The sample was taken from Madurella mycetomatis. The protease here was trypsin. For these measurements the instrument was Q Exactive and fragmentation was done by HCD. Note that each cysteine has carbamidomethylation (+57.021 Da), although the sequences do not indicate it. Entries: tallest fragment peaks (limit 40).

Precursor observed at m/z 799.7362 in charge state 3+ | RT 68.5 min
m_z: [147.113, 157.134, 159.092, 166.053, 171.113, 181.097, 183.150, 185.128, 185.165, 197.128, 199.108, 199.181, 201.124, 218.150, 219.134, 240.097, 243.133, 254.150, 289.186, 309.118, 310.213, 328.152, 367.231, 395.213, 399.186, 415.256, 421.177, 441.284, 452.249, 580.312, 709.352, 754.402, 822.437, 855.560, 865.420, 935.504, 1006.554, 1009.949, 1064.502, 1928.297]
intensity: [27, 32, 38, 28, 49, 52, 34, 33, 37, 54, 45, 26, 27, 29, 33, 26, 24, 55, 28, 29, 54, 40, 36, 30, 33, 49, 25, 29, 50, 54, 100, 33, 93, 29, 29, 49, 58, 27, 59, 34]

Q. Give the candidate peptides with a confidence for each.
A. AQKLEEMSFPTEALIEQYAAK
Confidence in the match: high, 99%

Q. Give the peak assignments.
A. 147.11 -> y1, 201.12 -> y2-17, 218.15 -> y2, 289.19 -> y3, 328.15 -> internal PTE, 399.19 -> internal PTEA, 441.28 -> b4, 452.25 -> y4, 580.31 -> y5, 709.35 -> y6, 822.44 -> y7, 1006.55 -> y9, 1064.50 -> b9

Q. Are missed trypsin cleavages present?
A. It contains 1, located after K3.